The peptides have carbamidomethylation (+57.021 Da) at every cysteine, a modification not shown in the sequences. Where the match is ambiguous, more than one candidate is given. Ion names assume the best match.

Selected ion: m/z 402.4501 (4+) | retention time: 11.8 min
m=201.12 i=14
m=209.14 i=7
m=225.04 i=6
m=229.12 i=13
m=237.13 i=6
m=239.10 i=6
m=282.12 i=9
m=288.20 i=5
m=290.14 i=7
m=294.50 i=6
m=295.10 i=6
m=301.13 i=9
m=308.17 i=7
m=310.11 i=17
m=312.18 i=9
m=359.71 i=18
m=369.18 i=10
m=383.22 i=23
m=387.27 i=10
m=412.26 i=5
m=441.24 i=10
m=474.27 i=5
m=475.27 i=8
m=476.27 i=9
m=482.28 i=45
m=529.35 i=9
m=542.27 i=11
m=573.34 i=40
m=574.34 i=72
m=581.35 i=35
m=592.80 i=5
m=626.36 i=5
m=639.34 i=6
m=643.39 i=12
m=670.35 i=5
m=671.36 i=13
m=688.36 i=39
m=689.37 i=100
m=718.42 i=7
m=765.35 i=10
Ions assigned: 312.18: y2; 383.22: y3; 482.28: y4; 581.35: y5; 718.42: y6; 359.71: y6++; 441.24: y7++; 294.50: y7+++; 542.27: y9++; 592.80: y10++; 310.11: b3; 282.12: a3; 308.17: internal-GHL
First choice: N[Deamidated]GHLTSDYHVVAHR
How sure: 0.95
Modified residues: deamidation on N1; Formula: C69H103N23O22; Monoisotopic mass: 1605.7648 Da; Share of listed intensity explained: 31%; Bonds covered: 9 of 13

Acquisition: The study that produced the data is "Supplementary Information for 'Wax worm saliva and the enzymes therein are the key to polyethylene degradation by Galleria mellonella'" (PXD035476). Origin (species): Galleria mellonella. Experimental condition: material: saliva; time: larva; medium: beeswax. Peptides were produced with trypsin as the protease. Note that the instrument was Q Exactive HF.